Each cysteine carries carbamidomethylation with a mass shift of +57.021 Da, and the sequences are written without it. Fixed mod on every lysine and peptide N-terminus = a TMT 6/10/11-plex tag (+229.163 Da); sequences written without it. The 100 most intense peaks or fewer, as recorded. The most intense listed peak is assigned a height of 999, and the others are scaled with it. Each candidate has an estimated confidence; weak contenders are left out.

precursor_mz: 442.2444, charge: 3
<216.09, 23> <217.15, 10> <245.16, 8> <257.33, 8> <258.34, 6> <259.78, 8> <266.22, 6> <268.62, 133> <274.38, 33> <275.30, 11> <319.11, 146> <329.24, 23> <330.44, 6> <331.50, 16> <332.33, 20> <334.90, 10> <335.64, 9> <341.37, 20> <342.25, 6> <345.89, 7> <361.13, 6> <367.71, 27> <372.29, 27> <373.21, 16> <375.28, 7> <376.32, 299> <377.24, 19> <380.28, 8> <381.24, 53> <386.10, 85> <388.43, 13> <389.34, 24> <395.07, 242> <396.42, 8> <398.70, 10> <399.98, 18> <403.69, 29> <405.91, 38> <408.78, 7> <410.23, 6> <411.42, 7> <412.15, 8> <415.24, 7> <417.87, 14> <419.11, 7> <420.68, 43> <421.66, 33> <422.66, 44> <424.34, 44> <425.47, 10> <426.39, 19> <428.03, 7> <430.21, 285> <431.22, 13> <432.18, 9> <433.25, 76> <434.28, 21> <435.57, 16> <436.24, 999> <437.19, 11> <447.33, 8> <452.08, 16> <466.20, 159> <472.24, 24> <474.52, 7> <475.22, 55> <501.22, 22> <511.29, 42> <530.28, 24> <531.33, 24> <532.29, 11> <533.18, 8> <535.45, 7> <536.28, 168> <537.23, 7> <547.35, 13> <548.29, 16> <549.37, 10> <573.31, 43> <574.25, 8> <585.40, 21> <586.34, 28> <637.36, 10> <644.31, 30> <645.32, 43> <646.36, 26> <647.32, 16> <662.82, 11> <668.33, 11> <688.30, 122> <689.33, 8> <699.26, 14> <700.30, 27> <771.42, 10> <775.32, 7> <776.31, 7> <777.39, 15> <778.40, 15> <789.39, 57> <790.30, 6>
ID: ELTDTCK - strong
Modified residues: only the fixed ones | Monoisotopic mass: 1323.7110 Da | Explained intensity: 59% | Source protein: SWI/SNF complex subunit SMARCC1 (SMARCC1, Q92922) | Protein's organism: Homo sapiens | Neutral mass: 1323.711 Da | Order taken from the database: E1-L2
Fragment assignments: prec-H2O+++ at 436.24 | y1+ at 376.32 | b5++ at 395.07 | y2+ at 536.28 | b6-H2O++ at 466.20 | y3++ at 319.11 | y2++ at 268.62 | b4+ at 688.30 | b5-H2O++ at 386.10 | b5+ at 789.39 | b3+ at 573.31 | b2+ at 472.24 | y1+ isotope at 377.24 | b3+ isotope at 574.25 | b4+ isotope at 689.33 | y2+ isotope at 537.23 | b5+ isotope at 790.30

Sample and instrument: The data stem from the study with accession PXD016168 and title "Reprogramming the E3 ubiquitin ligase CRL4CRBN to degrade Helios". The specimen is from Homo sapiens. Conditions of this sample: run type: fraction series; strain: Jurkat; material: cells; health: T-cell acute lymphoblastic leukemia cell line; time: 4 hours; tmt channels: vehicle (DMSO) x3, ALV1 1 µM, ALV2 1 µM; fraction: 1. The proteins had been digested by trypsin. For these measurements the instrument was Orbitrap Fusion Lumos and fragmentation was done by CID. Low-resolution MS/MS; allow 0.5 m/z on fragment masses.